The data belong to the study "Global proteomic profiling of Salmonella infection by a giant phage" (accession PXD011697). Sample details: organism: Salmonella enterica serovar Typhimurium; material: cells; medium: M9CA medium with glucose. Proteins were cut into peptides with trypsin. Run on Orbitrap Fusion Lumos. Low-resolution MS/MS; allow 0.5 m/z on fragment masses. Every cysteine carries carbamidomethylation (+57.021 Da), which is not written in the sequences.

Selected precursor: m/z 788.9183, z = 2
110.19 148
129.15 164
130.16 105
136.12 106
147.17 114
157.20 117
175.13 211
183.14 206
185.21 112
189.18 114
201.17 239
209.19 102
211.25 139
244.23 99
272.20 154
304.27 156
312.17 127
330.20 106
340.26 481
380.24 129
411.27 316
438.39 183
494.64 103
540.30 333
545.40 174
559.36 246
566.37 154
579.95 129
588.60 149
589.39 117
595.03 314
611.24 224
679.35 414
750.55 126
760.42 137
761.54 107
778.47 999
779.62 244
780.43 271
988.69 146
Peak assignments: {"189.18": "y2+", "589.39": "y6+", "380.24": "b4+", "566.37": "b6+", "679.35": "b7+", "778.47": "b8+", "438.39": "b9++", "988.69": "b10+", "559.36": "b11++", "595.03": "b12++", "760.42": "b8-H2O+ or y15++", "110.19": "Imm-H", "779.62": "b8+ 13C"}
Candidate: GNHASVIVPIEAEAVA 0.99
Mods: none; Molecular formula: C69H113N19O23; Precursor error: -2.3 ppm; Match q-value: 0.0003; Precursor neutral mass: 1575.822 Da; Order not shown by the fragments: G1-A4, S5-V6, E13-A14, V15-A16